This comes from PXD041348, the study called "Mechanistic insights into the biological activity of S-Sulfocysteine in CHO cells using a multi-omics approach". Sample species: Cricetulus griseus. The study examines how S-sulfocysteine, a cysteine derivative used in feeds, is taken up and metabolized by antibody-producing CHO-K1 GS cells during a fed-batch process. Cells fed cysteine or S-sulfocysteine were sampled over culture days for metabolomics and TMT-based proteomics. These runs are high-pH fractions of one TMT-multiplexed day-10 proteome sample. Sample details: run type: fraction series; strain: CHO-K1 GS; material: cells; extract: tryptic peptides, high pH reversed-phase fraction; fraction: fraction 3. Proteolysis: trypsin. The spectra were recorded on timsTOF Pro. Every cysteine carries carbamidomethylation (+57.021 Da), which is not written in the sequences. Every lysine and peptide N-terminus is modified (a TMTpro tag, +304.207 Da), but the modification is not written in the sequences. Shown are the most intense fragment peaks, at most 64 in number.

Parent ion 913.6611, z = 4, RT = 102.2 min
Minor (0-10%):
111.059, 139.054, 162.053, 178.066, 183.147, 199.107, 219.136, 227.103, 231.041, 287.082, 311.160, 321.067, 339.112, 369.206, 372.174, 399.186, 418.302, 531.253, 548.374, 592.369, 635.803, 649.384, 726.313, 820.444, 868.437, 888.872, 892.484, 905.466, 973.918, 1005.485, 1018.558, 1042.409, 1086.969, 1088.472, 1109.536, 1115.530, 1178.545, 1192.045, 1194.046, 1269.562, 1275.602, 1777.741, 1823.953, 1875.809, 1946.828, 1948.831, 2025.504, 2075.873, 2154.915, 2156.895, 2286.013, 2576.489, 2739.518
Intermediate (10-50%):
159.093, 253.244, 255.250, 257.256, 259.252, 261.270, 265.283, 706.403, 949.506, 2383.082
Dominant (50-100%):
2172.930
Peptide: LSSGGWGCCPIPEAVCCADHQHCCPK (confident, 99%)
PTMs: only the fixed ones
Monoisotopic mass: 3650.6265 Da
Matched intensity: 52%
Cleavages seen: 18 of 25
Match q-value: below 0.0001
Protein match: Progranulin (Grn, A0A8C2QF35)
What each peak is:
- 159.09: Imm-W
- 199.11: int(PE-CO)
- 227.10: int(PE)
- 321.07: int(CC)
- 418.30: b1
- 548.37: y2
- 592.37: b3
- 635.80: y7(2+)
- 649.38: b4
- 706.40: b5
- 868.44: y4
- 888.87: y11(2+)
- 892.48: b6
- 949.51: b7
- 973.92: y13(2+)
- 1005.49: y5
- 1086.97: y15(2+)
- 1109.54: b8
- 1192.05: y17(2+)
- 1269.56: b9
- 1875.81: y12
- 1946.83: y13
- 2075.87: y14
- 2154.92: y15-H2O
- 2172.93: y15
- 2286.01: y16
- 2383.08: y17